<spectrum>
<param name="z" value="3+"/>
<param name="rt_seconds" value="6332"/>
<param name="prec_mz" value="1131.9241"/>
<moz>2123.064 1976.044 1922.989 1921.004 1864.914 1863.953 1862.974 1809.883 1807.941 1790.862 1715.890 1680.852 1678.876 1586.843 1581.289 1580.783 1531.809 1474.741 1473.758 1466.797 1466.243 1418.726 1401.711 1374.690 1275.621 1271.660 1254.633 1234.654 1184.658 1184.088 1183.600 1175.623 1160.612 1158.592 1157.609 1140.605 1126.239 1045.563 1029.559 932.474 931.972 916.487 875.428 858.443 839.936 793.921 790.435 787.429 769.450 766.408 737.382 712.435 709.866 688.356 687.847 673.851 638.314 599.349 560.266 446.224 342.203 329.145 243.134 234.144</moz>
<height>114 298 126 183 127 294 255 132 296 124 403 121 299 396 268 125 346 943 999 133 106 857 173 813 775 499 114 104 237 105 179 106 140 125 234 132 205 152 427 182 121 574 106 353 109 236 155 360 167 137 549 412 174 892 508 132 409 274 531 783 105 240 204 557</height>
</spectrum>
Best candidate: RVTEILGFEDDVVIEFIFNQLEVKNPDSK [99%]
Modified residues: none; Calculated mass: 3392.7504 Da; Bond coverage: 19 of 28; Protein: Serine/arginine repetitive matrix protein 1 (Srrm1, Q52KI8); Residues: 55-83; Neutral mass: 3392.750 Da
Labelled peaks: 234.144 is y2+; 446.224 is y4+; 560.266 is y5+; 688.356 is y6+; 787.429 is y7+; 1029.559 is y9+; 1157.609 is y10+; 1271.660 is y11+; 1418.726 is y12+; 709.866 is y12++; 1531.809 is y13+; 766.408 is y13++; 1678.876 is y14+; 839.936 is y14++; 1807.941 is y15+; 1921.004 is y16+; 599.349 is b5+; 712.435 is b6+; 769.450 is b7+; 1045.563 is b9+; 1275.621 is b11+; 638.314 is b11++; 1374.690 is b12+; 687.847 is b12++; 1473.758 is b13+; 737.382 is b13++; 1586.843 is b14+; 793.921 is b14++; 1715.890 is b15+; 858.443 is b15++; 931.972 is b16++; 1976.044 is b17+; 1254.633 is y11-NH3+; 1401.711 is y12-NH3+; 1466.243 is b25-NH3++; 1126.239 is p-NH3+++; 243.134 is internal-EI; 342.203 is internal-VIE; 932.474 is b16++ 13C

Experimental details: The sample originates from Mus musculus. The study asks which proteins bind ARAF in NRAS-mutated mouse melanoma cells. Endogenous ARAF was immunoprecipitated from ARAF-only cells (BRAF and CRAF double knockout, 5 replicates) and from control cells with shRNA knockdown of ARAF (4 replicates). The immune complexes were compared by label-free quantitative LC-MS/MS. The proteins underwent trypsin digestion. Instrument: Q Exactive HF-X; fragmentation: HCD.